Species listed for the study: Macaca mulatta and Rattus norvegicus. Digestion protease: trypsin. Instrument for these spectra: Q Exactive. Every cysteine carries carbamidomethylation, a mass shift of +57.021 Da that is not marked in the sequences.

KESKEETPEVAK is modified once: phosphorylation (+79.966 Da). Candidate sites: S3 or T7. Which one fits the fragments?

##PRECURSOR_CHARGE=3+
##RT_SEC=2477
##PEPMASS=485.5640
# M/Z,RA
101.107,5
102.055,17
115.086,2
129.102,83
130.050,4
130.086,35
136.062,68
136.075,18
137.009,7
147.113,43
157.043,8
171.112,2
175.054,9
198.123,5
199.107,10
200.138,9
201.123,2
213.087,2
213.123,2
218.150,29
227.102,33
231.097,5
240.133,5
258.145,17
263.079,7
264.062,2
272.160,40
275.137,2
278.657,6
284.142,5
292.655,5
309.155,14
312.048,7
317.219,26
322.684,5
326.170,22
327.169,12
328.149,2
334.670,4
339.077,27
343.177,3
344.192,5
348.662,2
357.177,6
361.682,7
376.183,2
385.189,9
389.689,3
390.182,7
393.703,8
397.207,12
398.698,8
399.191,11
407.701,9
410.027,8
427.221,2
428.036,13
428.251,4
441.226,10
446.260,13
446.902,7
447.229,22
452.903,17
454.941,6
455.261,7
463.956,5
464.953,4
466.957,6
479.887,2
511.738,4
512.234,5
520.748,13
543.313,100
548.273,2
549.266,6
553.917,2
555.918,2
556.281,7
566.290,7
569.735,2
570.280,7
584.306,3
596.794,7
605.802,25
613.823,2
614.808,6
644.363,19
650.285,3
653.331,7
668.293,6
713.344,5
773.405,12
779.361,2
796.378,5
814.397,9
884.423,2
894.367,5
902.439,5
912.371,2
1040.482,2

Site assignment: S3 (KES(+79.97)KEETPEVAK). Putting the modification on S3 matches y6^2 at 322.684, y6 at 644.363 and y7 at 773.405; putting it on T7 does not.

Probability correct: 99%
Explained peaks:
  147.11 y1
  218.15 y2
  317.22 y3
  446.26 y4
  543.31 y5
  272.16 y5^2
  644.36 y6
  322.68 y6^2
  773.41 y7
  902.44 y8
  258.15 b2
  912.37 b7
  569.74 b9^2
  129.10 y1-H2O
  130.09 y1-NH3
  200.14 y2-H2O
  201.12 y2-NH3
  428.25 y4-H2O
  614.81 y11-H3PO4^2
  240.13 b2-H2O
  327.17 b3-H3PO4
  455.26 b4-H3PO4
  584.31 b5-H3PO4
  292.66 b5-H3PO4^2
  713.34 b6-H3PO4
  357.18 b6-H3PO4^2
  814.40 b7-H3PO4
  894.37 b7-H2O
  407.70 b7-H3PO4^2
  1040.48 b9-H3PO4
  520.75 b9-H3PO4^2
  570.28 b10-H3PO4^2
  605.80 b11-H3PO4^2
  101.11 a1
  452.90 precursor-H3PO4^3
  479.89 precursor-NH3^3
  171.11 internal-VA
  199.11 internal-TP
  213.09 internal-ET-H2O
  227.10 internal-PE
  231.10 internal-ET
  326.17 internal-PEV
  328.15 internal-ETP
  397.21 internal-PEVA
  427.22 internal-TPEV
  102.06 imm(E)